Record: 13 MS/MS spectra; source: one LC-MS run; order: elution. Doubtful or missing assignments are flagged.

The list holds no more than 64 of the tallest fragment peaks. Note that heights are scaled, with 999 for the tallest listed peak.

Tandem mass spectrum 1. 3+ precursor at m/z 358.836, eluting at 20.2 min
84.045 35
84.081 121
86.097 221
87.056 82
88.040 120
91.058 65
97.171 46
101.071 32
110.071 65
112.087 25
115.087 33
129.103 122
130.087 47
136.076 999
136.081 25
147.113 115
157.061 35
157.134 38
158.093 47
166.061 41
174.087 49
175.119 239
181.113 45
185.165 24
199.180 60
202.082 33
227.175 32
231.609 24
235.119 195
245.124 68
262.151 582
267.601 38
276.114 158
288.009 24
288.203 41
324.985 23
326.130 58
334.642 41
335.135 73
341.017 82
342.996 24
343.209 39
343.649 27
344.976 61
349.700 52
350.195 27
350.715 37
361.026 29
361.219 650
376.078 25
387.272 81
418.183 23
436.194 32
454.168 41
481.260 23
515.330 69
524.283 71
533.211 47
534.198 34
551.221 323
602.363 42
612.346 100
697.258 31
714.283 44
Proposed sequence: PHSNDYVSR [almost certain, 99%]
Molecular formula: C45H67N15O16
Bonds covered: 6 of 8
Taxon: Drosophila melanogaster
Cleavage: one end was not made by the enzyme
Peaks accounted for:
87.056: immonium N
88.040: immonium D
110.071: immonium H
112.087: immonium R-NH3
136.076: immonium Y
158.093: y1-NH3
174.087: internal SN-CO
175.119: y1
181.113: y3++
202.082: internal SN
235.119: b2
245.124: y2-NH3
262.151: y2
267.601: b5-NH3++
276.114: b5++
343.209: y3-H2O
361.219: y3
418.183: b4-H2O
436.194: b4
454.168: internal HSND
524.283: y4
533.211: b5-H2O
534.198: b5-NH3
551.221: b5
697.258: b6-NH3
714.283: b6

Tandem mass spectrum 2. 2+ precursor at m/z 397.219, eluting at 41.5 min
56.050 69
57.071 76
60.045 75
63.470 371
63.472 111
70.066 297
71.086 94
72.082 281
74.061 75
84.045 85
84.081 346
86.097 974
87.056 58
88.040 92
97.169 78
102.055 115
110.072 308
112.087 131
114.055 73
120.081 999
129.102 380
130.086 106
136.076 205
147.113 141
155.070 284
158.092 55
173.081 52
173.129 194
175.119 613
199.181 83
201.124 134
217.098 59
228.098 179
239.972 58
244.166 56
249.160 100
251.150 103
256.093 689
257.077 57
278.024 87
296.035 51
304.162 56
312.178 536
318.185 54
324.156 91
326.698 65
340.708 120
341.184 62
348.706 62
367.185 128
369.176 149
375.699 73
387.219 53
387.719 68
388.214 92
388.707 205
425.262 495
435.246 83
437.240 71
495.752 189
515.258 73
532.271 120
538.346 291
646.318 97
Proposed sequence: none found

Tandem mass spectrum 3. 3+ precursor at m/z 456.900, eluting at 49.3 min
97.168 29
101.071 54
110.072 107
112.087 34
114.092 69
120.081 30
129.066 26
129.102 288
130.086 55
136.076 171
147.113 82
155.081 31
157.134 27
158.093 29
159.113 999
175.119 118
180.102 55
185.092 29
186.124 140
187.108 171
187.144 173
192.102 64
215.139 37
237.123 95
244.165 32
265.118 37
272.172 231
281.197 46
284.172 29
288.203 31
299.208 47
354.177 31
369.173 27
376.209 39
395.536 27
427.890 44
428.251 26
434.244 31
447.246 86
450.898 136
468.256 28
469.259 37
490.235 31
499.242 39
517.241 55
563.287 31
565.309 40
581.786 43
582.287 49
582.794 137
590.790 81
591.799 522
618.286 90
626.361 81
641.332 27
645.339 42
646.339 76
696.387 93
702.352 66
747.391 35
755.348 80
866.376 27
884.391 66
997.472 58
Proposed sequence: no confident match

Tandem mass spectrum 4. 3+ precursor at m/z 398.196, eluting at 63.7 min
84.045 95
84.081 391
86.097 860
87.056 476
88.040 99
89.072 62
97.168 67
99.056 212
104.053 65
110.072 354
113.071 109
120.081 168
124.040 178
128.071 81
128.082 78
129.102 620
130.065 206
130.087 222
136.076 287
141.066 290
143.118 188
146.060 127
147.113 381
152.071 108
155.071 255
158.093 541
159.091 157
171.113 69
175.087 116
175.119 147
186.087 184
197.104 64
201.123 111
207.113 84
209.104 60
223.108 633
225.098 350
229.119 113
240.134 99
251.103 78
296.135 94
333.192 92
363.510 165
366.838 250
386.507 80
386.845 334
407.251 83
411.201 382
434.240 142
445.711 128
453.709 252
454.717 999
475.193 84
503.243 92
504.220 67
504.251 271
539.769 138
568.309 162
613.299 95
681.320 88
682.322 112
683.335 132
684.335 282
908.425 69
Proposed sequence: unidentified

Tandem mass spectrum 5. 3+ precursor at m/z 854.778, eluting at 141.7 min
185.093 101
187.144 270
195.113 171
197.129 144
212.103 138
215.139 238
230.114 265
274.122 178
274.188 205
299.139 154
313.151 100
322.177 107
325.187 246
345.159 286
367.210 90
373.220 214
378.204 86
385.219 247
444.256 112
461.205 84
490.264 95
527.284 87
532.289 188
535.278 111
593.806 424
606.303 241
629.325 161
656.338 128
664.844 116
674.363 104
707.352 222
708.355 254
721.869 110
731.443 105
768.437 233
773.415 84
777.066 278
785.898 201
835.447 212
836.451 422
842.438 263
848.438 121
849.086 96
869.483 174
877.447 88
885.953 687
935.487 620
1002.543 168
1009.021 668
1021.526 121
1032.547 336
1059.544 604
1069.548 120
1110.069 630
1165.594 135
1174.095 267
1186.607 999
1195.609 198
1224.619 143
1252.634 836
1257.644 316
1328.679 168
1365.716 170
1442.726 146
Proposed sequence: ITQTTFVSLQNAAPNEDKISEVR picked at isotope +1 [almost certain, 99%]
Molecular formula: C110H181N31O39
Bonds covered: 16 of 22
Taxon: Drosophila melanogaster
Peaks accounted for:
187.144: a2
197.129: b2-H2O
212.103: internal PN
215.139: b2
230.114: internal TQ
274.188: y2
325.187: b3-H2O
385.219: y3-H2O
490.264: y4
527.284: b5-H2O
593.806: y10++
629.325: y11++
656.338: y12-NH3++
664.844: y12++
721.869: y13++
731.443: y6
773.415: b7-H2O
785.898: y14++
842.438: y15++
848.438: p-H2O+++
877.447: y16-NH3++
885.953: y16++
935.487: y17++
1009.021: y18++
1059.544: y19++
1110.069: y20++
1165.594: y21-NH3++
1174.095: y21++
1186.607: y10
1224.619: y22++
1257.644: y11
1328.679: y12
1442.726: y13

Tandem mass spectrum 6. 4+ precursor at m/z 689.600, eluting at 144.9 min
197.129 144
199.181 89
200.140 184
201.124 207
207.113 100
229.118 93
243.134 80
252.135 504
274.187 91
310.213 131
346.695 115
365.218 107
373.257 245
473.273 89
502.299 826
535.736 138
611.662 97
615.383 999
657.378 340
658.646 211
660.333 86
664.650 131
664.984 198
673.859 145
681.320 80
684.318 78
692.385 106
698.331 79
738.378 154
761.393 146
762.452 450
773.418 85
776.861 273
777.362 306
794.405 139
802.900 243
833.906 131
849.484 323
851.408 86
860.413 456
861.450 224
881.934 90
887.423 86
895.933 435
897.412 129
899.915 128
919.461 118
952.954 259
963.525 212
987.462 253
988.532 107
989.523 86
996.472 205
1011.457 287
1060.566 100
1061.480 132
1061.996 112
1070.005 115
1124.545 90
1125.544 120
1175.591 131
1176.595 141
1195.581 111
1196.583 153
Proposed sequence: GVFHNERDDPLSAN[+0.9840]LVNIDGQKWK picked at isotope +2 [about even, 40%]; GVFHNERDDPLSANLVNIDGQKWK picked at isotope +3 [less likely, 10%]
Peaks accounted for for the leading candidate:
535.736: b9++
684.318: b6
777.362: b14++
833.906: b15++
988.532: y8

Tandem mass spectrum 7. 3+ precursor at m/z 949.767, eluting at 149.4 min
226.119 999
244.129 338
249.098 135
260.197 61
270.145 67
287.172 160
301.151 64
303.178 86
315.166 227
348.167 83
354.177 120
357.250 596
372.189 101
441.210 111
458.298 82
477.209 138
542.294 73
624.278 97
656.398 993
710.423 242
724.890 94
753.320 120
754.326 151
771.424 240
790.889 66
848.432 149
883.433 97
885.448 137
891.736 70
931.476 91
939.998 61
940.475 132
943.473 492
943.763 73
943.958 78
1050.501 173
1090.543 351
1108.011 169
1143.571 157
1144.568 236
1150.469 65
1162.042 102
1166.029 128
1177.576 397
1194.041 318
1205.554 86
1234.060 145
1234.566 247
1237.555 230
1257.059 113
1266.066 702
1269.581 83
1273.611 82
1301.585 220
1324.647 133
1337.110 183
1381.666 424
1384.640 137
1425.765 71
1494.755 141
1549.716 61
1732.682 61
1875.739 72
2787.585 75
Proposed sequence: ATAAGSGDDSQDM[+15.9949]KLGFSFGDDPTTPLK picked at isotope +2 [almost certain, 99%]
Molecular formula: C120H185N31O47S
Bonds covered: 19 of 27
Taxon: Drosophila melanogaster
Peaks accounted for:
226.119: b3-H2O
244.129: b3
260.197: y2
287.172: a4
301.151: internal TAAG
315.166: b4
354.177: b5-H2O
357.250: y3
372.189: b5
441.210: b6-H2O
458.298: y4
656.398: y6
771.424: y7
885.448: y16++
891.736: y26+++
943.473: y9
1050.501: y19++
1090.543: y10
1108.011: y20++
1162.042: y22-CH4SO++
1177.576: y11
1194.041: y22++
1205.554: y23-CH4SO++
1234.060: y24-CH4SO++
1234.566: y24-CH4SO++ isotope
1237.555: y23++
1257.059: y24-H2O++
1266.066: y24++
1269.581: y25-CH4SO++
1301.585: y25++
1324.647: y12
1337.110: y26++
1381.666: y13
1494.755: y14

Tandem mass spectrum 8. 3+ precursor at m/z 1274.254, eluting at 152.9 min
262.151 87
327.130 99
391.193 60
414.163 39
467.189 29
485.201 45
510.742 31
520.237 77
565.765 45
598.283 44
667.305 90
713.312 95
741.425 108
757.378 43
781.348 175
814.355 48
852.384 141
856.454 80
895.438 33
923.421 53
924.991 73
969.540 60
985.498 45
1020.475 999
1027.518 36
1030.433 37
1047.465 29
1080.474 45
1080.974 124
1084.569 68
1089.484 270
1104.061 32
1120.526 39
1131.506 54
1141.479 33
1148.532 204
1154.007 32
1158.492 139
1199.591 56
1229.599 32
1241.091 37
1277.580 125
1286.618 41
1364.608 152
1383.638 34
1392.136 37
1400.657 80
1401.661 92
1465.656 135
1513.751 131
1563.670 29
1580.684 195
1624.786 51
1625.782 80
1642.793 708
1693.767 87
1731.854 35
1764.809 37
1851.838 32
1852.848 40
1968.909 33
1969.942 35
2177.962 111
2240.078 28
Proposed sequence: KLGQNTVDLDDSNLEPNDSALDTSEQPAANFEESR picked at isotope +1 [almost certain, 99%]
Molecular formula: C157H247N45O66
Bonds covered: 25 of 34
Peaks accounted for:
262.151: y2
327.130: internal PND
391.193: y3
414.163: internal PNDS
485.201: internal PNDSA
510.742: y9++
520.237: y4
565.765: y10-H2O++
598.283: internal PNDSAL
667.305: y5
741.425: b7
757.378: b14++
781.348: y6
852.384: y7
856.454: b8
923.421: y8
969.540: b9
1020.475: y9
1080.474: y20-H2O++
1080.974: y20-NH3++
1084.569: b10
1089.484: y20++
1131.506: y10-NH3
1148.532: y10
1154.007: y21++
1199.591: b11
1277.580: y11
1286.618: b12
1364.608: y12
1383.638: b13-NH3
1392.136: b26-NH3++
1400.657: b13
1401.661: b13 isotope
1465.656: y13
1513.751: b14
1563.670: y14-NH3
1580.684: y14
1624.786: b15-H2O
1625.782: b15-H2O isotope
1642.793: b15
1693.767: y15
1764.809: y16
1851.838: y17
1852.848: y17 isotope
1968.909: b18
2177.962: y20
2240.078: b21

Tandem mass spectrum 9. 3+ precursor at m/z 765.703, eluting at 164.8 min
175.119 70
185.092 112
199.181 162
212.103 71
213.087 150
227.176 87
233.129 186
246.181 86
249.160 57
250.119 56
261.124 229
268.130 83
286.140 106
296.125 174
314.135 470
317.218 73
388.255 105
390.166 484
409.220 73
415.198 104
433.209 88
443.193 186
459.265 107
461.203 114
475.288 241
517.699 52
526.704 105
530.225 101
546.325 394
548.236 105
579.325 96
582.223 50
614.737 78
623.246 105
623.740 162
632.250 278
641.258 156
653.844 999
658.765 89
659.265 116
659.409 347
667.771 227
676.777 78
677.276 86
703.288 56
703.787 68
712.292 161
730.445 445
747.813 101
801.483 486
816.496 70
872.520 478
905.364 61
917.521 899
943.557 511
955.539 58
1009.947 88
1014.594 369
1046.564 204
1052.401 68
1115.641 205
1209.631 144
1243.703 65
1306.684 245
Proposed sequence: [+26.0157]-EGTFSENNM[+15.9949]QTAAAAALASAAVK [highly likely, 85%]
Bonds covered: 19 of 22
Taxon: Drosophila melanogaster
Peaks accounted for:
185.092: a2
213.087: b2
246.181: y2
286.140: a3
296.125: b3-H2O
314.135: b3
317.218: y3
388.255: y4
433.209: a4
443.193: b4-H2O
461.203: b4
475.288: y5
530.225: b5-H2O
546.325: y6
548.236: b5
659.265: b6-H2O
659.409: y7
677.276: b6
730.445: y8
801.483: y9
872.520: y10
905.364: b8
943.557: y11
1014.594: y12
1052.401: b9
1115.641: y13
1243.703: y14

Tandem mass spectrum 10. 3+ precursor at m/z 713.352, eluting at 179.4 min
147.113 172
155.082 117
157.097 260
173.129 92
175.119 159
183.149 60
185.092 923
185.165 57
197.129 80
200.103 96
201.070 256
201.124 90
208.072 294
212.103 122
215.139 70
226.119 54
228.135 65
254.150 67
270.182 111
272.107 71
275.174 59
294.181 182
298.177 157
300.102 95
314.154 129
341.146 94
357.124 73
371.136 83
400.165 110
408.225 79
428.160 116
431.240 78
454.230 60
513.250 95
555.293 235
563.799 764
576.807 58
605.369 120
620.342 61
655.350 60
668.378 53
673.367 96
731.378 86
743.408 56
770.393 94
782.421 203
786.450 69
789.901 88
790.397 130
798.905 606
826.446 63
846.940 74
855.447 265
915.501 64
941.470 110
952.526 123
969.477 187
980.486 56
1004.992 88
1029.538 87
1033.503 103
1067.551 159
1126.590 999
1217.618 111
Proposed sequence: AGAC[+125.0477]LGTENKDGINIFNFK picked at isotope +1 [almost certain, 99%]
Molecular formula: C94H145N25O30S
Bonds covered: 15 of 18
Peaks accounted for:
147.113: y1
200.103: b3
294.181: y2
357.124: internal GAC[+125.0477]
400.165: a4
408.225: y3
428.160: b4
555.293: y4
655.350: y11++
668.378: y5
770.393: y13++
782.421: y6
789.901: y14-H2O++
790.397: y14-NH3++
798.905: y14++
846.940: y15-NH3++
855.447: y15++
952.526: y8
969.477: y16++
1004.992: y17++
1033.503: y18++
1067.551: y9

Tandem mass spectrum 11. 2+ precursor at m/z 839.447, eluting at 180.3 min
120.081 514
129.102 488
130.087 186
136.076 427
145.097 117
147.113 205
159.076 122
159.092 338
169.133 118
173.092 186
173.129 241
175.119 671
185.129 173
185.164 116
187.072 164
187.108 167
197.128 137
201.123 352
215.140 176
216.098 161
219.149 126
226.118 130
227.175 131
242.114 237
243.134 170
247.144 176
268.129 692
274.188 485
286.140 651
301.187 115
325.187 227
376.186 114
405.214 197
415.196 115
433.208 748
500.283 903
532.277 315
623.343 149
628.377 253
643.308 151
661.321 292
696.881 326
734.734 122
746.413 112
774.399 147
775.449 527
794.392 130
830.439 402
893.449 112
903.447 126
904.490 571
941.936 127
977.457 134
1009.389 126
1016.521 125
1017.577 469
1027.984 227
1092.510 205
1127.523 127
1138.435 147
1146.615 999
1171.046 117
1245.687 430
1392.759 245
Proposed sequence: [+42.0106]-GSVFVELEFKPEVR [more likely than not, 80%]
Peaks accounted for:
120.081: immonium F
159.076: a2
175.119: y1
187.072: b2
187.108: internal SV
215.140: internal EL-CO
219.149: internal VF-CO
243.134: internal EL
247.144: internal VF
268.129: b3-H2O
274.188: y2
286.140: b3
376.186: internal FVE
405.214: a4
415.196: b4-H2O
433.208: b4
500.283: y4
532.277: b5
623.343: y10++
628.377: y5
643.308: b6-H2O
661.321: b6
696.881: y11++
746.413: y12++
774.399: b7
775.449: y6
830.439: p-H2O++
903.447: b8
904.490: y7
1017.577: y8
1146.615: y9
1245.687: y10
1392.759: y11

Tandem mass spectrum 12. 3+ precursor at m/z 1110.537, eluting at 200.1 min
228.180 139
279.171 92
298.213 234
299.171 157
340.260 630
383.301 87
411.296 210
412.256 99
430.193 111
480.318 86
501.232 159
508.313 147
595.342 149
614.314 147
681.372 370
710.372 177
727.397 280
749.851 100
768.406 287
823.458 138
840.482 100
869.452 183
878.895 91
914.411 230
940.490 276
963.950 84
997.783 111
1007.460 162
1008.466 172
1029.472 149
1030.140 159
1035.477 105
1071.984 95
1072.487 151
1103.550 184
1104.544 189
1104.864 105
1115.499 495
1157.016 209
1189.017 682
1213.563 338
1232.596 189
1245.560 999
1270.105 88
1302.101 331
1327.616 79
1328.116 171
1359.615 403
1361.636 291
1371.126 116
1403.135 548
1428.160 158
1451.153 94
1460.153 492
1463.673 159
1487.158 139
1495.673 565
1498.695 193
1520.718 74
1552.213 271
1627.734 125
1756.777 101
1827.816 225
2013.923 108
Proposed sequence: LLLANADIIM[+31.9898]SESVAEEHEEYATSPFYVR [highly likely, 85%]
Molecular formula: C147H225N35O51S
Bonds covered: 19 of 28
Taxon: Drosophila melanogaster
Peaks accounted for:
298.213: internal LLA
299.171: internal LAN
340.260: b3
383.301: a4
411.296: b4
412.256: internal LLAN
508.313: b5-NH3
681.372: y5
749.851: y12++
768.406: y6
869.452: y7
878.895: y14++
914.411: y15++
940.490: y8
963.950: y16++
1007.460: y17++
1071.984: y18++
1072.487: y18++ isotope
1103.550: y9
1104.544: y9 isotope
1104.864: p-NH3+++
1115.499: y19++
1232.596: y10
1361.636: y11
1403.135: y24++
1451.153: y25-H2O++
1460.153: y25++
1487.158: y26-NH3++
1495.673: y26++
1498.695: y12
1552.213: y27++
1627.734: y13
1756.777: y14
1827.816: y15
2013.923: y17

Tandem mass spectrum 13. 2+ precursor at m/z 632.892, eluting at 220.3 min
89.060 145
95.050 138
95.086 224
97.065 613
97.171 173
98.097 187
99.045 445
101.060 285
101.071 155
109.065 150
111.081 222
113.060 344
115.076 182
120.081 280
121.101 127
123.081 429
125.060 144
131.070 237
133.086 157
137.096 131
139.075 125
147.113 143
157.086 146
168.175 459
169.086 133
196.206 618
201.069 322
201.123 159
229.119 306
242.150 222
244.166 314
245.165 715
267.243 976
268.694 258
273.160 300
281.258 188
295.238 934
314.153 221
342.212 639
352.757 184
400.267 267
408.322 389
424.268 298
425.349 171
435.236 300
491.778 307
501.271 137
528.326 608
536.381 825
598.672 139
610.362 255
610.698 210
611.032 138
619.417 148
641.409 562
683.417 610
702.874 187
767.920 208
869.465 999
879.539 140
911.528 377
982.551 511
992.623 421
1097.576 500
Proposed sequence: unknown

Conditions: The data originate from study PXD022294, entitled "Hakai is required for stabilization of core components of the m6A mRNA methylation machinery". The sample is from Drosophila melanogaster. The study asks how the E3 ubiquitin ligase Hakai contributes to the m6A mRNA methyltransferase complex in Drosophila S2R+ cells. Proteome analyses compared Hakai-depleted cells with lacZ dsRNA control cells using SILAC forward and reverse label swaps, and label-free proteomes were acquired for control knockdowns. Conditions of this sample: strain: S2R+; material: cells; genotype: control knockdown (lacZ dsRNA). The proteins had been digested by trypsin. Fragment spectra were generated by HCD and measured on Q Exactive Plus.